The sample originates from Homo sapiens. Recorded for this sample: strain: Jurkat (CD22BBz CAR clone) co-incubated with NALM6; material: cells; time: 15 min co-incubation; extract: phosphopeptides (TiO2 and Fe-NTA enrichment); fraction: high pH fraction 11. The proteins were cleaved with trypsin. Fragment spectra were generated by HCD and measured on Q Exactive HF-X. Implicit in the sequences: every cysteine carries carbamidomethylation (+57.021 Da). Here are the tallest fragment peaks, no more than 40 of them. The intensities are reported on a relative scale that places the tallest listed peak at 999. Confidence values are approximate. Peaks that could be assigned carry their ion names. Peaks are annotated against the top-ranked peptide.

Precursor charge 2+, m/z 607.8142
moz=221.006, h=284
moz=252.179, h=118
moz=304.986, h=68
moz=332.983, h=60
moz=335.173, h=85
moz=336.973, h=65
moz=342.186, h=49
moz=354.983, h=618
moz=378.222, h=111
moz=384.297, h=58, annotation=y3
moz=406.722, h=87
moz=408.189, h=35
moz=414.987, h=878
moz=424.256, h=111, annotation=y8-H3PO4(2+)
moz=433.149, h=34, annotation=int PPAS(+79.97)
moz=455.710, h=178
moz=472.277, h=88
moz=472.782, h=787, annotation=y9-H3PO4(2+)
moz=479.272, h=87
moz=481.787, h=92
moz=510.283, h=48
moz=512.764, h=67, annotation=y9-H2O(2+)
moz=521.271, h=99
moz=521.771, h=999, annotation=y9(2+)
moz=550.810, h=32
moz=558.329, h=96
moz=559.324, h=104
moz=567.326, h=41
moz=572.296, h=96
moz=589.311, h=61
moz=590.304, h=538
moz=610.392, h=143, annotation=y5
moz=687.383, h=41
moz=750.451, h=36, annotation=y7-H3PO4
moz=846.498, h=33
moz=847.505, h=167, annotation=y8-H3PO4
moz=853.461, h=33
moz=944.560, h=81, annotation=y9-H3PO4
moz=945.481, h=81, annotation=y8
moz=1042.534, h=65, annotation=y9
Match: TAPPAS(+79.97)PEAR(+6.02)K(+4.03)
Certainty: 99%
Could also be: none
Modified residues: phosphorylation on S6, a heavy SILAC label on R10 and a SILAC label on K11; Formula: C42[13C]6H78[2H]4N15O19P; Cleavages seen: 4 of 10; Source protein: Chromosome alignment-maintaining phosphoprotein 1 (CHAMP1, Q96JM3); Protein positions: 537-547; Organism: Homo sapiens; Neutral mass: 1213.614 Da; Order taken from the database: T1-A2, P4-S6, P7-E8, A9-K11